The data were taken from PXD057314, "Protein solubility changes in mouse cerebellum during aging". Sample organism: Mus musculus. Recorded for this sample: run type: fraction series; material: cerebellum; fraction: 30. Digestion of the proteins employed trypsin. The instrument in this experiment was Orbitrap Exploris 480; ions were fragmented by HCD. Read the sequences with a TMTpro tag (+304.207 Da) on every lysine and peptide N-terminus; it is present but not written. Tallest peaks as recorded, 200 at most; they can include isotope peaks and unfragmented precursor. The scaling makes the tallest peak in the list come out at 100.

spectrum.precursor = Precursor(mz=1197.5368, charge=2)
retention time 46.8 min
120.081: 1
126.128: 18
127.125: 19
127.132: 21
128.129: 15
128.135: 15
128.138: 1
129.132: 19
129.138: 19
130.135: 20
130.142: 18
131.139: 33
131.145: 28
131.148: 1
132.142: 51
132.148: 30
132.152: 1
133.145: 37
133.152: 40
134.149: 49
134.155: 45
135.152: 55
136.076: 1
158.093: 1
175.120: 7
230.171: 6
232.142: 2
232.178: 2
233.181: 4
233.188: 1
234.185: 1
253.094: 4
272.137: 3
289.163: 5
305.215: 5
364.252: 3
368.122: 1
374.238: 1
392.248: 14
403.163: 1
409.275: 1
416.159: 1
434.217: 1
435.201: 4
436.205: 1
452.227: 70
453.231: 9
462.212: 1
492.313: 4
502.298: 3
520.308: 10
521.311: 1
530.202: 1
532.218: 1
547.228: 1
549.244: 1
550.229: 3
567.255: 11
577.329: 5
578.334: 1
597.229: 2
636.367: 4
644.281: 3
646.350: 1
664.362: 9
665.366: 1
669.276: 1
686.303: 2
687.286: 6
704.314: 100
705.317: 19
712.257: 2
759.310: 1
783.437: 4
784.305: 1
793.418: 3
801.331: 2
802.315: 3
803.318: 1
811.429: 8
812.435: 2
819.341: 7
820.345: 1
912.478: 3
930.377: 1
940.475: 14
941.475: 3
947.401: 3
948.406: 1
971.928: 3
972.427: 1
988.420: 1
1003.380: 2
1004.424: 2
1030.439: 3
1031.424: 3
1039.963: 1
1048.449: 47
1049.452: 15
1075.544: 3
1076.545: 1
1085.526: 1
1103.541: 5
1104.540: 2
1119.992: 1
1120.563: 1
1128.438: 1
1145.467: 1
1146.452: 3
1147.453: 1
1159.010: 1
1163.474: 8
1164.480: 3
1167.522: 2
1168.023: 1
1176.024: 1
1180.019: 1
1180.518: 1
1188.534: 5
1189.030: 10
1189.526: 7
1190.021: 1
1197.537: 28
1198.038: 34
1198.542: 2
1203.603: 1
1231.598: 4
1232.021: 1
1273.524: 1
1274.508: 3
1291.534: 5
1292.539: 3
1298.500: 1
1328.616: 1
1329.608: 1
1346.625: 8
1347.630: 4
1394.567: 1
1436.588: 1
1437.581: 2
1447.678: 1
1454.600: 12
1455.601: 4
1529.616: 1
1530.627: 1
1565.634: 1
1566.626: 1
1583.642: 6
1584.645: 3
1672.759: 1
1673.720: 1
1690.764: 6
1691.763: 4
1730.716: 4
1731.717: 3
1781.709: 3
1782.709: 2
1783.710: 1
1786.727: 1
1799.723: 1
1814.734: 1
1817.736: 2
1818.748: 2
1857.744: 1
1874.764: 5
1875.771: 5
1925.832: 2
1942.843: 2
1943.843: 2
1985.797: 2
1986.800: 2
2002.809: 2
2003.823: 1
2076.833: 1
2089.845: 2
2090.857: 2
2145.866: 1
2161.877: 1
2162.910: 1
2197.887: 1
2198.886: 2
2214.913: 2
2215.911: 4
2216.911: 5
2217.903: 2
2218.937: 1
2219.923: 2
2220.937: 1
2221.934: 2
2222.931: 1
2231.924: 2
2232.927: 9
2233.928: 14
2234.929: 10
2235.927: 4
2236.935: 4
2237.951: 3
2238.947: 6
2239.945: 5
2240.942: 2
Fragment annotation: 120.081 Imm-F, 126.128 tag reporter, 127.125 tag reporter, 127.132 tag reporter, 128.129 tag reporter, 128.135 tag reporter, 128.138 tag reporter, 129.132 tag reporter, 129.138 tag reporter, 130.135 tag reporter, 130.142 tag reporter, 131.139 tag reporter, 131.145 tag reporter, 131.148 tag reporter, 132.142 tag reporter, 132.148 tag reporter, 132.152 tag reporter, 133.145 tag reporter, 133.152 tag reporter, 134.149 tag reporter, 134.155 tag reporter, 135.152 tag reporter, 136.076 Imm-Y, 158.093 y1-NH3+, 175.120 y1+, 232.142 y2+, 253.094 internal DH, 272.137 y3-NH3+, 289.163 y3+, 305.215 tag ion, 364.252 a1+, 368.122 internal DHD, 392.248 b1+, 416.159 internal HDY, 434.217 y4-H2O+, 435.201 y4-NH3+, 436.205 y4-NH3+ M+1, 452.227 y4+, 453.231 y4+ M+1, 492.313 a2+, 502.298 b2-H2O+, 520.308 b2+, 521.311 b2+ M+1, 549.244 y5-H2O+, 550.229 y5-NH3+, 567.255 y5+, 577.329 b3+, 578.334 b3+ M+1, 636.367 a4+, 646.350 b4-H2O+, 664.362 b4+, 665.366 b4+ M+1, 686.303 y6-H2O+, 687.286 y6-NH3+, 704.314 y6+, 705.317 y6+ M+1, 783.437 a5+, 793.418 b5-H2O+, 801.331 y7-H2O+, 802.315 y7-NH3+, 803.318 y7-NH3+ M+1, 811.429 b5+, 812.435 b5+ M+1, 819.341 y7+, 820.345 y7+ M+1, 912.478 a6+, 930.377 y8-NH3+, 940.475 b6+, 941.475 b6+ M+1, 947.401 y8+, 948.406 y8+ M+1, 971.928 b14++, 972.427 b14++ M+1, 1030.439 y9-H2O+, 1031.424 y9-NH3+, 1048.449 y9+, 1049.452 y9+ M+1, 1075.544 a7+, 1076.545 a7+ M+1, 1085.526 b7-H2O+, 1103.541 b7+, 1104.540 b7+ M+1, 1145.467 y10-H2O+, 1146.452 y10-NH3+, 1147.453 y10-NH3+ M+1, 1163.474 y10+, 1164.480 y10+ M+1, 1188.534 prec-H2O++, 1189.030 prec-NH3++, 1189.526 prec-NH3++ M+1, 1190.021 prec-NH3++ M+2, 1197.537 prec++, 1198.038 prec++ M+1, 1198.542 prec++ M+2, 1203.603 a8+, 1231.598 b8+, 1273.524 y11-H2O+, 1274.508 y11-NH3+, 1291.534 y11+, 1292.539 y11+ M+1, 1328.616 b9-H2O+, 1329.608 b9-NH3+, 1346.625 b9+, 1347.630 b9+ M+1, 1436.588 y12-H2O+, 1437.581 y12-NH3+, 1447.678 b10+, 1454.600 y12+, 1455.601 y12+ M+1, 1565.634 y13-H2O+, 1566.626 y13-H2O+ M+1, 1583.642 y13+, 1584.645 y13+ M+1, 1672.759 b12-H2O+, 1673.720 b12-NH3+, 1690.764 b12+, 1691.763 b12+ M+1, 1730.716 y14+, 1731.717 y14+ M+1, 1799.723 y15-H2O+, 1817.736 y15+, 1818.748 y15+ M+1, 1857.744 y16-NH3+, 1874.764 y16+, 1875.771 y16+ M+1, 1925.832 b14-NH3+, 1942.843 b14+, 1943.843 b14+ M+1, 1985.797 y17-NH3+, 1986.800 y17-NH3+ M+1, 2002.809 y17+, 2003.823 y17+ M+1
Matches:
1. SQGSFEYQDTQDHDYGGR	high, 99%
Modifications: only the fixed ones | Molecular formula: C95[13C]7H145N27[15N]2O38 | Calculated monoisotopic mass: 2393.0481 Da | Bonds covered: 17 of 17 | From protein: Protein bassoon (Bsn, O88737) | Species: Mus musculus